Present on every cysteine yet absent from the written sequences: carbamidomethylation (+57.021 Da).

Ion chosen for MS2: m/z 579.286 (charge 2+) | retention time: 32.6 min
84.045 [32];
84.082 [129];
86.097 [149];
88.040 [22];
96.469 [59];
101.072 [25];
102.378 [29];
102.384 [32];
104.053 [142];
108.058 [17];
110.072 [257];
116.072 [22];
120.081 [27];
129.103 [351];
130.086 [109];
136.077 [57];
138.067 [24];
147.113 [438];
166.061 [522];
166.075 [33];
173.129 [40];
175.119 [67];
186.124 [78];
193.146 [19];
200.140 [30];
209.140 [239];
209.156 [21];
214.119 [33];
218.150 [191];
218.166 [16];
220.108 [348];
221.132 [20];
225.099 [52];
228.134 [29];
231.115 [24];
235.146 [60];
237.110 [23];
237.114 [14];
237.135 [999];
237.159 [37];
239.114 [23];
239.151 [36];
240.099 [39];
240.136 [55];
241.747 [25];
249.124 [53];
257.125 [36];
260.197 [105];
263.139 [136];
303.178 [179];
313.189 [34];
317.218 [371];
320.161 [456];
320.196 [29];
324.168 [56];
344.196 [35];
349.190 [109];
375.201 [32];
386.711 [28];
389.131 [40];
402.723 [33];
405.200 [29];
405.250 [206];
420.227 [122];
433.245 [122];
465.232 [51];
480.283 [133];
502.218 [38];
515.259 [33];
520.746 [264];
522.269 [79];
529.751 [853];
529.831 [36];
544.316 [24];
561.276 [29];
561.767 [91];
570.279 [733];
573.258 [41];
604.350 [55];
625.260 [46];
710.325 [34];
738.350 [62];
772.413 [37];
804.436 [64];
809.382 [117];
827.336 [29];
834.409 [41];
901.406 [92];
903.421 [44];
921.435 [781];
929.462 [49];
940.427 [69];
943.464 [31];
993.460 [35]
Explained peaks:
b_2 237.135
y_10^2 529.751
y_9 921.435
prec-H2O^2 570.279
y_1 147.113
y_1-H2O 129.103
y_10-H2O^2 520.746
H immonium 110.072
a_2 209.140
y_2 218.150
L/I immonium 86.097
M immonium 104.053
K-NH3 immonium 84.082
y_4 420.227
b_8 809.382
y_3 349.190
y_1-NH3 130.086
b_9 940.427
b_7 738.350
b_3 324.168
y_6 604.350
int(HS) 225.099
b_6 625.260
y_9-H2O 903.421
y_8 834.409
int(SDDA) 389.131
b_10-H2O 993.460
y_2-H2O 200.140
b_8^2 405.200
D immonium 88.040
Top hit: VHSDDAIAMAK
Probability correct: 0.99
Lower-ranked matches: none in contention
Modifications: none
Molecular formula: C48H80N14O17S
Calculated monoisotopic mass: 1156.5547 Da
Precursor neutral mass: 1156.557 Da

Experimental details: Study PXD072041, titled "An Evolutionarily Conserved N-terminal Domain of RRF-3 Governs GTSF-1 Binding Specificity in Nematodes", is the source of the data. Species in the dataset: Caenorhabditis briggsae and Pristionchus pacificus. The study tests whether the nematode GTSF-1 binds the RNA-dependent RNA polymerase RRF-3, rather than PIWI, across nematode species, and maps the binding domain. Immunoprecipitation with mass spectrometry of GTSF-1 from gravid adult lysates of C. briggsae and P. pacificus was compared with rabbit IgG control pull-downs or gtsf-1 deletion animals, with 4 biological replicates. Experimental condition: material: whole animals (gravid adults); genotype: wild type; treatment: IgG control (rabbit IgG); time: adult; extract: immunoprecipitation. Enzyme used for proteolysis: trypsin. How were the spectra acquired? On Q Exactive Plus, using HCD.